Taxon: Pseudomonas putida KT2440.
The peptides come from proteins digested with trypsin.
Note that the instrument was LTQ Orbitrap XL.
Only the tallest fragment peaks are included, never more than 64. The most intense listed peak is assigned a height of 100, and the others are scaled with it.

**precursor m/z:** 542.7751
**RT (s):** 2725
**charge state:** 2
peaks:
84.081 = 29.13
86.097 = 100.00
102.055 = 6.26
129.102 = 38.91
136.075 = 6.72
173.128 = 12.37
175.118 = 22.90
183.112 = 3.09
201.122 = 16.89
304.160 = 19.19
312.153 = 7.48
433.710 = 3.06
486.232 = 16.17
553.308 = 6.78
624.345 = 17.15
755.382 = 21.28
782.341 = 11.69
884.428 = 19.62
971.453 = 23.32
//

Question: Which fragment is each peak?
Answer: 86.10 -> Imm-L/I; 129.10 -> y1-H2O; 84.08 -> Imm-K-NH3; 971.45 -> y8; 755.38 -> y6; 884.43 -> y7; 304.16 -> y5-NH3++; 624.35 -> y5; 201.12 -> b2; 486.23 -> y8++; 173.13 -> a2; 782.34 -> b7; 312.15 -> b3-H2O; 553.31 -> y4; 136.08 -> Imm-Y; 102.06 -> Imm-E; 183.11 -> b2-H2O; 433.71 -> y7-H2O++

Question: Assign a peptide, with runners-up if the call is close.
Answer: ISEMASYRK, 99%

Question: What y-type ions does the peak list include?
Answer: y4, y5, y6, y7 and y8.

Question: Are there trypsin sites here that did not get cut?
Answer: 1; cleavage was missed after R8.

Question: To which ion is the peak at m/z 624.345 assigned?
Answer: m/z 624.345 is assigned as y5, that is, the last 5 residues (ASYRK), charge 1+.